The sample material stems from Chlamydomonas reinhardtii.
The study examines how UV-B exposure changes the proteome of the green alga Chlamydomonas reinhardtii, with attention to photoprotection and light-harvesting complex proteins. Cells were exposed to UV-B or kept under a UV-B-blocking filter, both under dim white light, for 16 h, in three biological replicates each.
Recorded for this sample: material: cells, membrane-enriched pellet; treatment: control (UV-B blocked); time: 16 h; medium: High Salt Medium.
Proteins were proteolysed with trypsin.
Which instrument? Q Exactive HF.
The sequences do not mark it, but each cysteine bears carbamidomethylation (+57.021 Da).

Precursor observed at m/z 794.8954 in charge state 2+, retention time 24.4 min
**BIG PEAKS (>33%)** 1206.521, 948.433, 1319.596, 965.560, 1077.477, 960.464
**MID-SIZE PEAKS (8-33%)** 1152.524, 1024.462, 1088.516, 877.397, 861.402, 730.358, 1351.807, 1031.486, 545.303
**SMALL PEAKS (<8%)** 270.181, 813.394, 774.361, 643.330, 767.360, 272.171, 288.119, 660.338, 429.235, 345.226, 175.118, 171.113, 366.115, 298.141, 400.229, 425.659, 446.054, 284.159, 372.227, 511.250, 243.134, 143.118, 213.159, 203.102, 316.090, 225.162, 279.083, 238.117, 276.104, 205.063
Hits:
1. GLVLEESSNDAEAVR | very high
Chemical formula: C65H109N19O27 | Theoretical neutral mass: 1587.7740 Da | Explained intensity: 54% | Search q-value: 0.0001 | Neutral mass: 1587.776 Da
Fragment ions: a2 (143.118), b2 (171.113), y1 (175.118), LV internal (213.159), LE internal (243.134), b3 (270.181), y3 (345.226), y5 (545.303), y6 (660.338), y7 (774.361), y8 (861.402), y9 (948.433), y10 (1077.477), y11 (1206.521), y12 (1319.596)